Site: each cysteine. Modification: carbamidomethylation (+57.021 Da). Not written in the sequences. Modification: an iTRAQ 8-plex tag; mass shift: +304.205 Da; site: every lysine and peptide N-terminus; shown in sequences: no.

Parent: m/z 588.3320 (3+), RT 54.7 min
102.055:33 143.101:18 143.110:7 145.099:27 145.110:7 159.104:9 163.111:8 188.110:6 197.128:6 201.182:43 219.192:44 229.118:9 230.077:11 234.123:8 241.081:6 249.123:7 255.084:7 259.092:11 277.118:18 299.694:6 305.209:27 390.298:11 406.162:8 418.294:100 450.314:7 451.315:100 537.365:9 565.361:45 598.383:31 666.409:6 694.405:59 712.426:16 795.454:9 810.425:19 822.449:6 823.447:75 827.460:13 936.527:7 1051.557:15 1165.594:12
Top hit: LFEELDNFK (99%)
Formula: C68[13C]14H127N17[15N]2O23 | Calculated monoisotopic mass: 1761.9763 Da | Error: -1.2 ppm | Matched intensity: 76% | Bonds covered: 8 of 8 | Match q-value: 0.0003 | Protein match: Hemocyanin (C7M84_018725, A0A3R7P7W3) | Organism: Penaeus vannamei
Ions assigned:
102.055 33 immonium E
143.101 18 ?
143.110 7 ?
145.099 27 ?
145.110 7 ?
159.104 9 ?
163.111 8 ?
188.110 6 ?
197.128 6 ?
201.182 43 ?
219.192 44 ?
229.118 9 int. LD
230.077 11 int. DN
234.123 8 ?
241.081 6 int. EE-H2O
249.123 7 int. FE-CO
255.084 7 ?
259.092 11 int. EE
277.118 18 int. FE
299.694 6 y2++
305.209 27 cleaved tag
390.298 11 a1+
406.162 8 ?
418.294 100 b1+
450.314 7 ?
451.315 100 y1+
537.365 9 a2+
565.361 45 b2+
598.383 31 y2+
666.409 6 a3+
694.405 59 b3+
712.426 16 y3+
795.454 9 a4+
810.425 19 y4-NH3+
822.449 6 ?
823.447 75 b4+
827.460 13 y4+
936.527 7 b5+
1051.557 15 b6+
1165.594 12 b7+

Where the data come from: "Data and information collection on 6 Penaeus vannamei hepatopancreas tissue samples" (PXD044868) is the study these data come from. The sample was obtained from Penaeus vannamei. Recorded for this sample: material: hepatopancreas; treatment: white spot syndrome virus infection; time: 12 h post infection. Proteins were subjected to digestion with trypsin. Data acquired on Q Exactive HF.